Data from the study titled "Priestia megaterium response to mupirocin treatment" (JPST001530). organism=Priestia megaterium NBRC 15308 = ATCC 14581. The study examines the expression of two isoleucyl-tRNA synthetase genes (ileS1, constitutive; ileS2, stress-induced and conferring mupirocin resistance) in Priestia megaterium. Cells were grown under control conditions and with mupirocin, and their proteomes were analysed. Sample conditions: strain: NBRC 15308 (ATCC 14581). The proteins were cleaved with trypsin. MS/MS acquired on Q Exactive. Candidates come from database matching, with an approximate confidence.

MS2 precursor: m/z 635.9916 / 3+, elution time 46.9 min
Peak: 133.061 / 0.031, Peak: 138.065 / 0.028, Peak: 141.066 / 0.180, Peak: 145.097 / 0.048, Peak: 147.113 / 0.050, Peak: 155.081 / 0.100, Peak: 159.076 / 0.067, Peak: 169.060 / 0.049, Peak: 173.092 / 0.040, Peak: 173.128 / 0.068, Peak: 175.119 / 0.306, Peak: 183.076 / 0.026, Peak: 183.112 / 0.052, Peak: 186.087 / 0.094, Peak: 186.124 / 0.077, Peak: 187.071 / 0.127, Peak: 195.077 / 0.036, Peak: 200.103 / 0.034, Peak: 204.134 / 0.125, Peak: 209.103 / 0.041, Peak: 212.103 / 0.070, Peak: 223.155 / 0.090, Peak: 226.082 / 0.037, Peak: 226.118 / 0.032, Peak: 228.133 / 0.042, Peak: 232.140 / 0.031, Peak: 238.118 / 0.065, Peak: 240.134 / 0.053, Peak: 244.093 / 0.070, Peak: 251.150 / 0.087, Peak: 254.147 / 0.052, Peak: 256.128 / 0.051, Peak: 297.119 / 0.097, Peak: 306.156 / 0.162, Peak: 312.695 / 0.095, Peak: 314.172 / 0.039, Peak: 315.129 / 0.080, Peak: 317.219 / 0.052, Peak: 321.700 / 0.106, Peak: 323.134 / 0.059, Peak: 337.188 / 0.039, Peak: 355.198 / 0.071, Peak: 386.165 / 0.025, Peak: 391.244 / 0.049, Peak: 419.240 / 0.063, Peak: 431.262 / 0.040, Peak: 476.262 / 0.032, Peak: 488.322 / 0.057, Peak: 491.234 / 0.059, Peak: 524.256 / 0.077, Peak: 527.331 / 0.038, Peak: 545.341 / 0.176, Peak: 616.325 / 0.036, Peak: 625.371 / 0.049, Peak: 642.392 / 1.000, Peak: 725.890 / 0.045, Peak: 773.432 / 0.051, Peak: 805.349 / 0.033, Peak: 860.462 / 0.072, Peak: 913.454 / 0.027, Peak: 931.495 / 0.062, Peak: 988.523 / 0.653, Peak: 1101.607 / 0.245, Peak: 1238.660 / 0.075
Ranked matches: {"ADQANPAHIGASMPGTVIR": 0.99}
Elemental formula: C80H132N26O26S
Calculated mass: 1904.9527 Da
Share of listed intensity explained: 75%
Backbone bonds with an ion: 13 of 18
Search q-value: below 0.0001
Source protein: Pyruvate carboxylase (pyc, A0A0B6AIT7)
Taxon: Priestia megaterium
Order not shown by the fragments: A1-D2, N5-A7, T16-I18
Interpreted peaks:
155.081: internal PG
159.076: a2
169.060: b2-18
175.119: y1
186.087: internal AN
187.071: b2
200.103: internal QA
209.103: internal AH
212.103: internal NP
223.155: internal HI-28
238.118: internal PGT-18
244.093: internal DQ
251.150: internal HI
256.128: internal PGT
297.119: b3-18
306.156: internal PAH
312.695: y6-18^2+
315.129: b3
321.700: y6^2+
355.198: internal PGTV
386.165: b4
419.240: internal PAHI
476.262: internal PAHIG
488.322: y4
527.331: y5-18
545.341: y5
625.371: y6-17
642.392: y6
773.432: y7
805.349: b8
860.462: y8
931.495: y9
988.523: y10
1101.607: y11
1238.660: y12